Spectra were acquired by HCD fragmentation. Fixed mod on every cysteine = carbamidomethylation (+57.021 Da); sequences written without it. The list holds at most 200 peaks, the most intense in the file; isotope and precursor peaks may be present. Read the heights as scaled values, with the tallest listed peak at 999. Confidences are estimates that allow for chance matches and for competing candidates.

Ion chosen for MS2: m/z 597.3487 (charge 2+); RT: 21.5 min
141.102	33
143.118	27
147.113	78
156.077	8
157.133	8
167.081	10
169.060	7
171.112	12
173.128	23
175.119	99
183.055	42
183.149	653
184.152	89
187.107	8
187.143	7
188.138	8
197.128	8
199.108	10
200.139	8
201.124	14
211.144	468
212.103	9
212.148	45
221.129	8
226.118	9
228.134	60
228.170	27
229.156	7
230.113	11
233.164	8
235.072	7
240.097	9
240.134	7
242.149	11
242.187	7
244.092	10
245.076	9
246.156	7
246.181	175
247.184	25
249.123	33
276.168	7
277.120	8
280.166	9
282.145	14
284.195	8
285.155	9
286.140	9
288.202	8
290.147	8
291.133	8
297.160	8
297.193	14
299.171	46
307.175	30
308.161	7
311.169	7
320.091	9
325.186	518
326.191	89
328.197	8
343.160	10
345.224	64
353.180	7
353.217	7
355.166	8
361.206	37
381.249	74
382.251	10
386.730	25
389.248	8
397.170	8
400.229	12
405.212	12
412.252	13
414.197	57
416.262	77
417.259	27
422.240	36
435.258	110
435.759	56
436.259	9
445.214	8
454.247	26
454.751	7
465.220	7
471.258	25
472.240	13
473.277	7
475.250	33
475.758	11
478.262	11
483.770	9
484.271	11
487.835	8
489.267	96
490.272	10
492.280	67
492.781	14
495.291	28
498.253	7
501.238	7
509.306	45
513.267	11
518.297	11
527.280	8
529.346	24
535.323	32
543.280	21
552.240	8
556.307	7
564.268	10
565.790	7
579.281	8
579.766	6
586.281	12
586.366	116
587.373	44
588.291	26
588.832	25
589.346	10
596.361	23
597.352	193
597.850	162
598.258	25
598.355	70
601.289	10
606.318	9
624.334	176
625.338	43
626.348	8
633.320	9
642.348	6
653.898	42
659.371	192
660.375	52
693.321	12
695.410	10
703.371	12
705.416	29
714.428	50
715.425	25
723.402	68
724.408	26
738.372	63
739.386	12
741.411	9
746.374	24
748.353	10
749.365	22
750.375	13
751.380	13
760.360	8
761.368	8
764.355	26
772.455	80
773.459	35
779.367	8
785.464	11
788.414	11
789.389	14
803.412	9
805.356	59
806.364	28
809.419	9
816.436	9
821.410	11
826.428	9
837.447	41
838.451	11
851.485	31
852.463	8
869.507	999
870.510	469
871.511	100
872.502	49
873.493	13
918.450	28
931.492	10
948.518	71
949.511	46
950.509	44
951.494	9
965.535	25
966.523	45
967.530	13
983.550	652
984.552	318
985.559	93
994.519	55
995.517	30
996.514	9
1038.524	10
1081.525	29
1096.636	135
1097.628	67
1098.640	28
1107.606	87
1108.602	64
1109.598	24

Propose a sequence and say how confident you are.
  PINPLAVQN(deam)VK 0.98

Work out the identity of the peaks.
y1 = 147.11, y2 = 246.18, y3 = 361.21, y4 = 489.27, y6 = 659.37, y7 = 772.46, y7++ = 386.73, y8 = 869.51, y8++ = 435.26, y9 = 983.55, y9++ = 492.28, y10 = 1096.64, b2 = 211.14, b3 = 325.19, b4 = 422.24, b5 = 535.32, b9 = 948.52, y2-H2O = 228.17, y2-NH3 = 229.16, y4-H2O = 471.26, y4-NH3 = 472.24, y6-NH3 = 642.35, y9-NH3 = 966.52, y9-NH3++ = 483.77, b3-H2O = 307.18, b3-NH3 = 308.16, b4-NH3 = 405.21, b5-NH3 = 518.30, b9-NH3 = 931.49, a2 = 183.15, a3 = 297.19, precursor-NH3++ = 588.83, precursor++ = 597.35, internal-AV-CO = 143.12, internal-AV = 171.11, internal-IN-CO = 200.14, internal-NP = 212.10, internal-IN = 228.13, internal-QN(deam) = 244.09, internal-LAV = 284.20, internal-AVQ = 299.17, internal-VQN(deam) = 343.16, internal-PLAV = 381.25, internal-LAVQ = 412.25, internal-AVQN(deam) = 414.20, internal-PLAVQ = 509.31, internal-PLAVQN(deam) = 624.33, a2 13C = 184.15, b2 13C = 212.15, y2 13C = 247.18, b3 13C = 326.19, internal-PLAV 13C = 382.25, y8++ 13C = 435.76, y8++ 13C2 = 436.26, y9-NH3++ 13C = 484.27, y4 13C = 490.27, y9++ 13C = 492.78, precursor++ 13C = 597.85, precursor++ 13C2 = 598.36, internal-PLAVQN(deam) 13C = 625.34, y6 13C = 660.38, y7 13C = 773.46, y8 13C = 870.51, y8 13C2 = 871.51, y9-NH3 13C = 967.53, y9 13C = 984.55, y9 13C2 = 985.56

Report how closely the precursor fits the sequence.
Referenced to the computed m/z of 597.3481, the error is +1.1 ppm.

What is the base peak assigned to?
Ion y8 is the peak at m/z 869.507: the last 8 residues (PLAVQNVK), charge 1+.

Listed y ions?
y1, y2, y3, y4, y6, y7, y8, y9 and y10.

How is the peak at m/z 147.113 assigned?
At m/z 147.113 the ion is y1, which denotes the last residue (K), charge 1+.